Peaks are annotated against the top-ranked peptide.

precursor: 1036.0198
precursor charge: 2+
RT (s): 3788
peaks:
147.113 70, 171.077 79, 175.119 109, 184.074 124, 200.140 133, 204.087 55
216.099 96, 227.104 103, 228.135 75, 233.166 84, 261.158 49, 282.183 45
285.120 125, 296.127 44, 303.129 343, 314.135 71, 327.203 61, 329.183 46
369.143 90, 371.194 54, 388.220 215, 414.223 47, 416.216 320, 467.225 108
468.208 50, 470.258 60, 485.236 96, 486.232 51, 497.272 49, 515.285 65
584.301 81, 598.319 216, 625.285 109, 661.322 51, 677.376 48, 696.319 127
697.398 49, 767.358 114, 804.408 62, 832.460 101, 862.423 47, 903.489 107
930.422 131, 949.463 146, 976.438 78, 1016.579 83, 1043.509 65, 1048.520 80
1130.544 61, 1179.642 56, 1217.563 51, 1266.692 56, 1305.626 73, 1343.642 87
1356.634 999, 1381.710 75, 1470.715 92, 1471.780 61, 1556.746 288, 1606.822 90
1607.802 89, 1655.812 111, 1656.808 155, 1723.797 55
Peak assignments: y1 (147.11); b2-18 (171.08); y2-18 (200.14); TN internal (216.10); PE internal (227.10); NI internal (228.14); b3-18 (285.12); PES-18 internal (296.13); b3 (303.13); PES internal (314.14); NIV internal (327.20); TNI internal (329.18); a4 (388.22); b4 (416.22); b5-18 (497.27); b5 (515.29); b6-18 (584.30); y5 (625.29); PESIYA internal (661.32); y6 (696.32); b7-18 (697.40); y7 (767.36); y8 (930.42); y9 (1043.51); y10 (1130.54); y12 (1356.63); y14 (1556.75); y15 (1655.81); y15 isotope (1656.81)
Best match: STNIVSLPESIYAADEYAK, almost certain
Modified residues: none | Formula: C92H143N21O33 | Theoretical neutral mass: 2070.0157 Da | Explained intensity: 60% | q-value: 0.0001 | Precursor neutral mass: 2070.025 Da
Probable co-eluting peptide: FLSDPENSYLATGLSGELR (2+, m/z 1035.02): y1 (175.12); b2 (261.16); y8 (832.46); y9 (903.49); y10 (1016.58); y11 (1179.64)

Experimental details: Proteolysis: trypsin. How were the ions fragmented? By HCD.